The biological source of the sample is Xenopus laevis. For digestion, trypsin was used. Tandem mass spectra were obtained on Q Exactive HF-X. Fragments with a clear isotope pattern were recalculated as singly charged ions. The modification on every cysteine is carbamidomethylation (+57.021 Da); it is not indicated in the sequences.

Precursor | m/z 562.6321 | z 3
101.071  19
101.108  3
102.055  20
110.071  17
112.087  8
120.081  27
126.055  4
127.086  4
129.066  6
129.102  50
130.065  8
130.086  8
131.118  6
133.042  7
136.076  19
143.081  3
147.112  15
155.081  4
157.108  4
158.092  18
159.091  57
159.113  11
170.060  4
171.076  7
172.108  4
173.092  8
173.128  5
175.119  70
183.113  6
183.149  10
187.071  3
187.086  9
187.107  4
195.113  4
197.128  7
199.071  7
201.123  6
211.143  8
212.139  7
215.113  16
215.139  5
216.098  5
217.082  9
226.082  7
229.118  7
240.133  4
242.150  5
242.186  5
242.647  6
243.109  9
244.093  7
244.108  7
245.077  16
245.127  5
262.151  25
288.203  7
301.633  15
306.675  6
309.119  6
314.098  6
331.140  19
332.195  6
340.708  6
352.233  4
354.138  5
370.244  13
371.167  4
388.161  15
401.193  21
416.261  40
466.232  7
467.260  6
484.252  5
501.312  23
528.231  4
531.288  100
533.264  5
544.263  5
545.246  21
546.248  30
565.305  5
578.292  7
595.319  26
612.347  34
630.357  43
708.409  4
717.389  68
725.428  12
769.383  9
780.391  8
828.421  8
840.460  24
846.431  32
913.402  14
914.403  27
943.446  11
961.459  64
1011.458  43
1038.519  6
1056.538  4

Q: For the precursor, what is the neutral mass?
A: It comes to 1684.874 Da, via (m/z − 1.00728) × 3.

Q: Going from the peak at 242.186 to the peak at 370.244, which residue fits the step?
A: Gap of 128.058 observed, consistent with residue mass 128.059 for glutamine (Q).

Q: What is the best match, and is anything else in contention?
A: KLQNQIDESVDQLR
Posterior probability: 0.99

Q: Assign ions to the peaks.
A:
- 101.071: immonium Q
- 101.108: a1
- 102.055: immonium E
- 112.087: immonium R-NH3
- 157.108: y1-H2O
- 158.092: y1-NH3
- 159.113: int(SV-CO)
- 175.119: y1
- 187.107: int(SV)
- 199.071: int(ES-H2O)
- 201.123: int(ID-CO)
- 215.113: int(QN-CO)
- 216.098: int(DQ-CO)
- 217.082: int(ES)
- 229.118: int(ID)
- 242.150: int(LQ)
- 242.186: b2
- 242.647: b4++
- 243.109: int(QN)
- 244.093: int(DQ)
- 245.077: int(DE)
- 288.203: y2
- 306.675: b5++
- 352.233: b3-H2O
- 370.244: b3
- 371.167: int(QNQ)
- 416.261: y3
- 467.260: b4-NH3
- 484.252: int(LQNQ)
- 531.288: y4
- 595.319: b5-NH3
- 612.347: b5
- 630.357: y5
- 708.409: b6-NH3
- 717.389: y6
- 725.428: b6
- 828.421: y7-H2O
- 840.460: b7
- 846.431: y7
- 943.446: y8-H2O
- 961.459: y8
- 1038.519: b9-H2O
- 1056.538: b9

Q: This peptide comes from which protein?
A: Apolipoprotein A-IV (apoa4.S, Q6P7H6), residues 185 to 198 (not unique: other genes encoding it, 1).